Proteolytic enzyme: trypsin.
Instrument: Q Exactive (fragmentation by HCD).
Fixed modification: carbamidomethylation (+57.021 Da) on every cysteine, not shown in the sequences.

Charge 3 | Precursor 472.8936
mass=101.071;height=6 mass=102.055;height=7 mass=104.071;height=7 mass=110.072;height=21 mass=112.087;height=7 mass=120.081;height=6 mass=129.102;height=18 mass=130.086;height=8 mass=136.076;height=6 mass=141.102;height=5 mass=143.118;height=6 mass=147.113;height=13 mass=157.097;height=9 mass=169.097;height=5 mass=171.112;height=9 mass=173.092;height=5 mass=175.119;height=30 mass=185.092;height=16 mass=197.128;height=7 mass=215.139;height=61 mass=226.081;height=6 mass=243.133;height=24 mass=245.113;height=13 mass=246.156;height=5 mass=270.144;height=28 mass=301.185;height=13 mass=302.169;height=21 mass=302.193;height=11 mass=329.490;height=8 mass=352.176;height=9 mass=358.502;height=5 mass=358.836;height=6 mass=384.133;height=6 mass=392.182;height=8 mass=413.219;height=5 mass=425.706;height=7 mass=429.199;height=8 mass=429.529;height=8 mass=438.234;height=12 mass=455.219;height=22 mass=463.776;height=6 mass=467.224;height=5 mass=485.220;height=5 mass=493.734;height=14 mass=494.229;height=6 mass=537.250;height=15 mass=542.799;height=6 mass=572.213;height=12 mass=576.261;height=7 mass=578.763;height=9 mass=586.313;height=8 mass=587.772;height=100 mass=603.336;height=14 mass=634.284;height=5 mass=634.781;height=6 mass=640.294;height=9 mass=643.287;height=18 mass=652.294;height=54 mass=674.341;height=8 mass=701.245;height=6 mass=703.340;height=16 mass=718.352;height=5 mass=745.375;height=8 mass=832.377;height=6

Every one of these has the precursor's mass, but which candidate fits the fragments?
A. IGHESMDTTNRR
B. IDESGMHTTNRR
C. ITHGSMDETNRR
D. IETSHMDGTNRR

D, that is, IETSHMDGTNRR.

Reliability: 0.99
Matched peaks: 102.055 imm. E | 110.072 imm. H | 112.087 imm. R-NH3 | 175.119 y1 | 215.139 a2 | 243.133 b2 | 302.169 y5^2 | 358.502 y9^3 | 358.836 y9^3 iso1 | 384.133 int(HMD) | 392.182 y10^3 | 485.220 y8-NH3^2 | 493.734 y8^2 | 537.250 y9^2 | 578.763 y10-H2O^2 | 586.313 y5-NH3 | 587.772 y10^2 | 603.336 y5 | 643.287 y11-H2O^2 | 652.294 y11^2 | 718.352 y6 | 832.377 y7-NH3